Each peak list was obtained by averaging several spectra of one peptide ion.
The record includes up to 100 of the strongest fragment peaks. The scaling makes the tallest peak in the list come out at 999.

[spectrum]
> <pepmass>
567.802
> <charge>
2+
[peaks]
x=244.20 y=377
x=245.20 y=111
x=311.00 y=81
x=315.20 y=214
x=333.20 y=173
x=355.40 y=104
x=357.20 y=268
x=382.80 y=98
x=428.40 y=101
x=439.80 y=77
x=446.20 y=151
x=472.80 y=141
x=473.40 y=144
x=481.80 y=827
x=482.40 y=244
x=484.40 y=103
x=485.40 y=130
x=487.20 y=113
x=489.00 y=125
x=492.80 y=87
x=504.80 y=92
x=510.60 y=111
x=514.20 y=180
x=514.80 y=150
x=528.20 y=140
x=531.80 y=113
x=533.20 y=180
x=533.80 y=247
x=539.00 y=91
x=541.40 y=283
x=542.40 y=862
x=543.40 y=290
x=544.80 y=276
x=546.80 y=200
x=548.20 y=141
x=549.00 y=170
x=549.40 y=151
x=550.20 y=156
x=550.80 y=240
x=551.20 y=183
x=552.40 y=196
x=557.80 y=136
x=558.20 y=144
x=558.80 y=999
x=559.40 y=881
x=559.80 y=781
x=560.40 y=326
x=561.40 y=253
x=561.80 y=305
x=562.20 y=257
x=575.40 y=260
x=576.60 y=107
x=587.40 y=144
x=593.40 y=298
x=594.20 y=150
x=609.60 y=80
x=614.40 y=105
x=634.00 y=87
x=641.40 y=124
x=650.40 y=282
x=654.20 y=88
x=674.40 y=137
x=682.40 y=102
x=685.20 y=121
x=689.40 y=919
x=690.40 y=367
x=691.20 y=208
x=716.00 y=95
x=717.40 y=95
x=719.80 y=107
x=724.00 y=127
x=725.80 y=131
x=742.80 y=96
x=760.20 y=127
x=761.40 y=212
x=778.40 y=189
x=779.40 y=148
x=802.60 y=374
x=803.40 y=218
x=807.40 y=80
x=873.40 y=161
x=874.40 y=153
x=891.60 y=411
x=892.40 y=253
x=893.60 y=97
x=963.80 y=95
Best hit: ATC[Carbamidomethyl]LFGQLPK
Probability correct: 99%
Chemical formula: C51H83N13O14S; Calculated monoisotopic mass: 1133.5903 Da; Intensity explained: 40%; Order taken from the database: A1-T2, P9-K10
Peak annotations: 244.20 is y2, 315.20 is b3-H2O, 333.20 is b3, 446.20 is b4, 481.80 is y8++, 485.40 is y4, 542.40 is y5, 543.40 is y5 isotope, 558.80 is precursor-H2O++, 593.40 is b5, 650.40 is b6, 689.40 is y6, 690.40 is y6 isotope, 761.40 is b7-NH3, 778.40 is b7, 802.60 is y7, 803.40 is y7 isotope, 891.60 is b8, 892.40 is b8 isotope

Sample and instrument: organism=Danio rerio. Fragmented by CID. MS2 resolution: low (0.5 m/z tolerance).